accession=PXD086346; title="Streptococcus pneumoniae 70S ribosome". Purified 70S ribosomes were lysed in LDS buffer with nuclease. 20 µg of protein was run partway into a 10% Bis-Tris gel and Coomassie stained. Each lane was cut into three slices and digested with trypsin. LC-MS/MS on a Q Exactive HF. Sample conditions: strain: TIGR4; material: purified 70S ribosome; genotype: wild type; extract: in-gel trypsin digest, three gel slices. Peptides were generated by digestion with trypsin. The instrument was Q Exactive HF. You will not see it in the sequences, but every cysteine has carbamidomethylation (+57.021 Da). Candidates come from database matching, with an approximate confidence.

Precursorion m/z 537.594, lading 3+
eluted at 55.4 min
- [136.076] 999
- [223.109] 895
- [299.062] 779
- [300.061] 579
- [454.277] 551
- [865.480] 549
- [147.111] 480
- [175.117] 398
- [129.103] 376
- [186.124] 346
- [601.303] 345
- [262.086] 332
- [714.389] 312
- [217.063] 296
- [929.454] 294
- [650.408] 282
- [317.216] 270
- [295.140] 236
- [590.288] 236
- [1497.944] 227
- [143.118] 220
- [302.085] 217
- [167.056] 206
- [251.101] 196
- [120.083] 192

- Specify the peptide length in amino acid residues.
  Residues: 14.

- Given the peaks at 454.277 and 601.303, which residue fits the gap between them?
  A residue mass of 147.035, that of methionine (M) with oxidation, matches the observed gap of 147.026.

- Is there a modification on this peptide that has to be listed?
  Yes, the following: oxidation on M1 and oxidation on M10.

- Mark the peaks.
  {"imm(Y)": 136.08, "y4": 454.28, "y8-CH4SO": 865.48, "y1": 147.11, "y5": 601.30, "b2": 262.09, "y6": 714.39, "y3": 317.22, "y10 2+": 590.29}

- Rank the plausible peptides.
  M[Oxidation]NGLSYSQLM[Oxidation]HGLK (confidence 99%)

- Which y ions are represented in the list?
  y1, y3, y4, y5, y6 and y10.

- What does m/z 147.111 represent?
  Peak m/z 147.111 -> y1: the last residue (K), charge 1+.

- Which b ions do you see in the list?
  b2.